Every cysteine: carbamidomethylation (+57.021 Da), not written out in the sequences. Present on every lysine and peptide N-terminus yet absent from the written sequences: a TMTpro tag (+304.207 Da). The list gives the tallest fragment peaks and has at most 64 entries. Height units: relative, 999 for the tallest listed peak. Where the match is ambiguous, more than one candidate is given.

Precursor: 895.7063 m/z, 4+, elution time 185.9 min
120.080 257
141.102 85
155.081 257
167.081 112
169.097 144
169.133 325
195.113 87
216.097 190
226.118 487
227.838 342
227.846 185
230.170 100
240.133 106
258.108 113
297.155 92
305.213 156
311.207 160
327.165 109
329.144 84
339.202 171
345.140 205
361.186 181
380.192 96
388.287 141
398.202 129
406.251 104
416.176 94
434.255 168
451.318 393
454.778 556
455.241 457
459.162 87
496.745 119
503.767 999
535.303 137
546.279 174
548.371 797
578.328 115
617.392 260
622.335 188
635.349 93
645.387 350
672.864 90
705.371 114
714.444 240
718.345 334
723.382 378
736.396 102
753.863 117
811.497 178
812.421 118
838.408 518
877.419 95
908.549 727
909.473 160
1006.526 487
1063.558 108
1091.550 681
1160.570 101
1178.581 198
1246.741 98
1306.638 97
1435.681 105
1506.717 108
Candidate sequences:
- ETSTNGPVSQEAFSVTGPAAPGALPPPS[Phospho]PK - good, 90%
Share of listed intensity explained: 67%
Bond coverage: 10 of 29
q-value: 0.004
Precursor neutral mass: 3578.796 Da
Residues whose order the peaks leave open: N5-A20, P21-L24, P27-S28
Matched peaks:
F immonium	120.080
internal PA-CO	141.102
internal GP	155.081
internal PA	169.097
internal PP	195.113
internal TN	216.097
internal GPA	226.118
internal PAA	240.133
internal QE	258.108
internal GPAA	297.155
intact tag	305.213
internal TGPA	327.165
internal QEA	329.144
internal PGAL	339.202
internal SQE	345.140
y4-NH3++	398.202
y5-H3PO4++	406.251
internal SQEA	416.176
b1	434.255
y1	451.318
y6-H3PO4++	454.778
y5++	455.241
internal PPPS[Phospho]	459.162
y6++	503.767
b2	535.303
y2	548.371
y3-H3PO4	617.392
b3	622.335
y10++	672.864
b4-H2O	705.371
y4-H3PO4	714.444
b4	723.382
y5-H3PO4	811.497
y4	812.421
b6-NH3	877.419
y6-H3PO4	908.549
y5	909.473
y6	1006.526
b9-NH3	1160.570
y10-H3PO4	1246.741

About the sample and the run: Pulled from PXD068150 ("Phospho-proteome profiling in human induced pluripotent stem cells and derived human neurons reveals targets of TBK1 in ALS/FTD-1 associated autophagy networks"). Biological source: Homo sapiens. Recorded for this sample: method: TMTpro 18-plex, Orbitrap HCD MS2. Enzymatic digestion was performed using trypsin. The method of fragmentation was HCD.